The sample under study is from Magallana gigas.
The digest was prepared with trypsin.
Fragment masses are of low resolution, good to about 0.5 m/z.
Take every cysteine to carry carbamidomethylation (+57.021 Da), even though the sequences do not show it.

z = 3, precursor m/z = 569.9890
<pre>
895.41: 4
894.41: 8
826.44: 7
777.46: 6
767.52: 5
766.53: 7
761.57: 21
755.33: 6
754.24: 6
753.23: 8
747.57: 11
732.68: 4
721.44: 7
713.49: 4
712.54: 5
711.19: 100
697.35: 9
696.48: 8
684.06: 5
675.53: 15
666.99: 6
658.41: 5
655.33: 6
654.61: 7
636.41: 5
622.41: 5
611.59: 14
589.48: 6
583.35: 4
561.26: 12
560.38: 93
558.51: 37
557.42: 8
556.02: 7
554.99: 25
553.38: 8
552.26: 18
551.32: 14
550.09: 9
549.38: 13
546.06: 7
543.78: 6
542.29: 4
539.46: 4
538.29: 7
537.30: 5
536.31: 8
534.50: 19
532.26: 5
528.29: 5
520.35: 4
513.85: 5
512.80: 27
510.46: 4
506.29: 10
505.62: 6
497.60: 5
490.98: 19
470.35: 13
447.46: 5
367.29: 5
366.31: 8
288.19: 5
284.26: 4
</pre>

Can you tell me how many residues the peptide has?
The peptide is 15 residues long.

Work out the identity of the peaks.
{"447.46": "y8++", "490.98": "y9++", "554.99": "y10++", "611.59": "y11++", "675.53": "y12++", "711.19": "y13++", "761.57": "y14++", "288.19": "b2", "470.35": "b4-NH3"}

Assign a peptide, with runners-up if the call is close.
WTAQLQSLHLAVVNK
Match probability: 0.99

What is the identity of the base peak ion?
Ion: y13++. m/z: 711.19. Corresponds to the last 13 residues (AQLQSLHLAVVNK), charge 2+.